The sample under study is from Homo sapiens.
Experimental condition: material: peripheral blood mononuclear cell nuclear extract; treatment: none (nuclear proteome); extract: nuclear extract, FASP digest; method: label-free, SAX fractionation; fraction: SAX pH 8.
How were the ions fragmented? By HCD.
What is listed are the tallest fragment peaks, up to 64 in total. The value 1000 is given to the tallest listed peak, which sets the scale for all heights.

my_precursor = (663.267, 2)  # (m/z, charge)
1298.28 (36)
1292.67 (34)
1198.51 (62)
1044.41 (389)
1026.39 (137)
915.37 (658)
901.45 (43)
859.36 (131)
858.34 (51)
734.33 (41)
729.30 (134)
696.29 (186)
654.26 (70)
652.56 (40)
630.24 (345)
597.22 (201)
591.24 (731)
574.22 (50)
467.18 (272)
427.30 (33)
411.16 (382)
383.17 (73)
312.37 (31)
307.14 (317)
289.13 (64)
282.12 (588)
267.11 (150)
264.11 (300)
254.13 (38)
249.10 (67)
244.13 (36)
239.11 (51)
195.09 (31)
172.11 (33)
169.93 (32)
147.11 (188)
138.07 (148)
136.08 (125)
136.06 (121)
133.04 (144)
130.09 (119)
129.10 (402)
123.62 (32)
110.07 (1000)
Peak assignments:
y1: 147.11
y2: 307.14
y3: 467.18
y4: 630.24
y5: 729.30
y7: 915.37
y8: 1044.41
y9^2: 591.24
b3: 282.12
b4: 411.16
b6: 597.22
b7: 696.29
b8: 859.36
y1-H2O: 129.10
y1-NH3: 130.09
y2-H2O: 289.13
y8-H2O: 1026.39
b3-H2O: 264.11
a3: 254.13
a4: 383.17
prec-H2O^2: 654.26
GH internal: 195.09
HE-CO internal: 239.11
HE-H2O internal: 249.10
HE internal: 267.11
imm H: 110.07
imm C(cam): 133.04
imm Y: 136.08
Peptide call: SGHEGEVYC[+57.0215]C[+57.0215]K - very strong
Formula: C53H80N16O20S2 | Calculated monoisotopic mass: 1324.5176 Da | Explained intensity: 90% | Backbone bonds with an ion: 8 of 10 | Neutral mass: 1324.519 Da | Order not shown by the fragments: S1-G2, G5-E6